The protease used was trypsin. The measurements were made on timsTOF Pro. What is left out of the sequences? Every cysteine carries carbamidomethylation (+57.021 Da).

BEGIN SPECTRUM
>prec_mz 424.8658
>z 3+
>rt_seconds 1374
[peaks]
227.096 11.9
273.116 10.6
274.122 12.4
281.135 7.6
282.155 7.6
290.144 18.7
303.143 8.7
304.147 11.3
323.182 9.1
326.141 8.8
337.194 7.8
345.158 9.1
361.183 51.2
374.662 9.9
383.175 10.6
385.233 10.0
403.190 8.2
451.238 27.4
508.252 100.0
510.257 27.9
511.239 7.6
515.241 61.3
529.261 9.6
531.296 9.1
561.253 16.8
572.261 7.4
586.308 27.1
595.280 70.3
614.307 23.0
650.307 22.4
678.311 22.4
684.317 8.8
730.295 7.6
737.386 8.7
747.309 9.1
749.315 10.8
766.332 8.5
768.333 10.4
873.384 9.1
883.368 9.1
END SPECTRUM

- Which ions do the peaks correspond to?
  508.25: y4, 595.28: y5, 515.24: b4, 361.18: y3, 614.31: b5-64, 650.31: a5, 678.31: b5, 290.14: y2, 304.15: b2, 273.12: y2-17, 383.18: b6^2, 374.66: b6-17^2

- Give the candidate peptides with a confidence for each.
  M(+15.99)RPNYSFADR, 0.99

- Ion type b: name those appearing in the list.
  b2, b4, b5 and b6.

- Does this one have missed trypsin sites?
  None present.

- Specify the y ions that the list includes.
  y2, y3, y4 and y5.